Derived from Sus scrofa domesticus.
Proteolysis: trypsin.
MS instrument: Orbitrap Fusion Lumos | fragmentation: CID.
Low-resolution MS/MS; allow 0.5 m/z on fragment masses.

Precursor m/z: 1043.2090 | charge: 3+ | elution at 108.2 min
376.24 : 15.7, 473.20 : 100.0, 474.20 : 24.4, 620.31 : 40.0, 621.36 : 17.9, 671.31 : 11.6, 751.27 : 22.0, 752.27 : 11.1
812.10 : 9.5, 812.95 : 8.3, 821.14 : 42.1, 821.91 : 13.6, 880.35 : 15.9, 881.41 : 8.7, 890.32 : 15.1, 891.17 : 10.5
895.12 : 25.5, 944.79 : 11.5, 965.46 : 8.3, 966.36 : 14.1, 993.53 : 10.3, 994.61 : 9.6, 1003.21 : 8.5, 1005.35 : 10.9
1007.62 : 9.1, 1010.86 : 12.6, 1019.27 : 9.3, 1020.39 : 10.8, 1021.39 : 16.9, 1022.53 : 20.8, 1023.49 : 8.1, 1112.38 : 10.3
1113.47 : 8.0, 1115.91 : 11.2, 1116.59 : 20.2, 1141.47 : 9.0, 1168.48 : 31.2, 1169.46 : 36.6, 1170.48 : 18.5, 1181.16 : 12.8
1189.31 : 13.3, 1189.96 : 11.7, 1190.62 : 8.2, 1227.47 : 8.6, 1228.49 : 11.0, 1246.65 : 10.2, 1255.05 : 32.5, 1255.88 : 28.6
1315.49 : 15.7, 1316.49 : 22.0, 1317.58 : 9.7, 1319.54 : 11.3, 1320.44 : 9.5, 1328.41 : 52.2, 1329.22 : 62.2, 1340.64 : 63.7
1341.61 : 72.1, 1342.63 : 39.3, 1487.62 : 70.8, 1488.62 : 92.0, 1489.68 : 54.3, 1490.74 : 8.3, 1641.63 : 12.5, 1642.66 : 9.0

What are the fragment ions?
  473.20 y2 +PK(tmt)
  620.31 y3 +F
  880.35 y5 +EM
  993.53 y6 +L
  965.46 b7
  1112.38 b8 +F
  1227.47 b9 +D
  1340.64 b10 +I
  1487.62 b11 +F
  1641.63 b13 +PG
  1255.05 b20++
  1328.41 b21++ +F
  376.24 y1 or y4++
  751.27 b5 or y4
  821.14 y12++ or b13++
  1189.31 y18++ or b19++
  474.20 y2 M+1
  621.36 y3 M+1
  881.41 y5 M+1
  1113.47 b8 M+1
  1642.66 b13 M+1

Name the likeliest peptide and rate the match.
(tmt)-GIYTSDVFDIFPGTYQTLEMFPK(tmt) - 0.99

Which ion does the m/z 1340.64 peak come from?
m/z 1340.64 is assigned as b10, that is, the first 10 residues (GIYTSDVFDI), charge 1+.